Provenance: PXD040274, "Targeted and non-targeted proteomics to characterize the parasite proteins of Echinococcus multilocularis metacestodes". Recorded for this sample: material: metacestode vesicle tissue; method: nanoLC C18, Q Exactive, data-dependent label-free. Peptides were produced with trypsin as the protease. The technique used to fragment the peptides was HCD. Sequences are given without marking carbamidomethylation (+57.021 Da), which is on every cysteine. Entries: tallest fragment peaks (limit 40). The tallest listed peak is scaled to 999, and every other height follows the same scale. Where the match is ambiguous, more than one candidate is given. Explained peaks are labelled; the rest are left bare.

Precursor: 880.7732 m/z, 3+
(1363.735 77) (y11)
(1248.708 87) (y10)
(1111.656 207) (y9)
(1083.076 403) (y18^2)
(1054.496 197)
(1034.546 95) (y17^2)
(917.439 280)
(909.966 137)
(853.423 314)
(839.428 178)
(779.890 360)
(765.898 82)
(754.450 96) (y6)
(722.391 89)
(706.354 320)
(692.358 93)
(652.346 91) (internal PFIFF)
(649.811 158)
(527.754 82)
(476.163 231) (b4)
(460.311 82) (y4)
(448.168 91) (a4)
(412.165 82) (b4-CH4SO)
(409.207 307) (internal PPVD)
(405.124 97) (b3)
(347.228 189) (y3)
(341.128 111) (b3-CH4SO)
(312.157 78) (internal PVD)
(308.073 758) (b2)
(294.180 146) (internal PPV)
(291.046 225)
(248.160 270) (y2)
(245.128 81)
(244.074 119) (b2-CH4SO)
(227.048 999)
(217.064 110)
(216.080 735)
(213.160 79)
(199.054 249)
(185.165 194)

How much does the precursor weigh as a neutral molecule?
2639.298 Da, the result of (m/z minus 1.00728) times 3.

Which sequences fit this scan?
CM[+15.9949]PAPPVDFFVDHPFIFFIVTK, probability 0.99